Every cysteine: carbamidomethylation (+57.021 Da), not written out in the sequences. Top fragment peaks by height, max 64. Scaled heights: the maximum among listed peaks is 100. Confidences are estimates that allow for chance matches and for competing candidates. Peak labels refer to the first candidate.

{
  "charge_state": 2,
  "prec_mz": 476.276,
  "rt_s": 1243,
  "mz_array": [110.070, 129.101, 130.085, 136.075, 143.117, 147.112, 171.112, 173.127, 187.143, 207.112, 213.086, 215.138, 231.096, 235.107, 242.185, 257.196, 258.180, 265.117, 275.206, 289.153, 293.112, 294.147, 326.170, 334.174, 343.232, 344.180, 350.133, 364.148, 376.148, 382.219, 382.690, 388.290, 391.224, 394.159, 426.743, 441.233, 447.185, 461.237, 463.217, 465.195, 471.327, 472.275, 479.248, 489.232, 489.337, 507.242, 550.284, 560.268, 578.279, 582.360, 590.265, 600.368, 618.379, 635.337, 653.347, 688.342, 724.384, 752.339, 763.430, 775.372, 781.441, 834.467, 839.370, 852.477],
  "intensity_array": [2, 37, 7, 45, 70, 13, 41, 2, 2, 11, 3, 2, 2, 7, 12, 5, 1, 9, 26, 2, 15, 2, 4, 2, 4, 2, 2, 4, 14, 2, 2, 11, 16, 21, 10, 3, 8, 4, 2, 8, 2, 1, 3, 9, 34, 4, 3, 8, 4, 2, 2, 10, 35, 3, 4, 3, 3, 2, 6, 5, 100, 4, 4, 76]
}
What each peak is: y1 147.112, y2 275.206, y3 388.290, y4 489.337, y5 618.379, y6 781.441, y6²⁺ 391.224, b1 171.112, b2 334.174, b3 463.217, y1-H2O 129.101, y1-NH3 130.085, y2-H2O 257.196, y2-NH3 258.180, y4-H2O 471.327, y5-H2O 600.368, y6-H2O 763.430, y6-H2O²⁺ 382.219, a1 143.117, internal-TL-CO 187.143, internal-ET-H2O 213.086, internal-TL 215.138, internal-ET 231.096, internal-LK 242.185, internal-YE-CO 265.117, internal-YE 293.112, internal-ETL-H2O 326.170, internal-TLK 343.232, internal-ETL 344.180, internal-YET-H2O 376.148, internal-YET 394.159, internal-ETLK 472.275, internal-YETL 507.242, immonium Y 136.075
Assignment: [+42.0106]-KYETLKK
Estimated confidence: very likely
Chemical formula: C44H74N10O13
Calculated mass: 950.5437 Da
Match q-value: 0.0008
Species: Flavobacterium johnsoniae
Observed mass: 950.537 Da
Residues whose order the peaks leave open: none

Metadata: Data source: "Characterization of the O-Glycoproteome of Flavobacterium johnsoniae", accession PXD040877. Species of origin: Flavobacterium johnsoniae UW101. The sample: strain: UW101; material: soluble fraction; extract: SDS-PAGE gel bands, trypsin digest. Cleavage enzyme: trypsin. Which instrument? Orbitrap Fusion Lumos.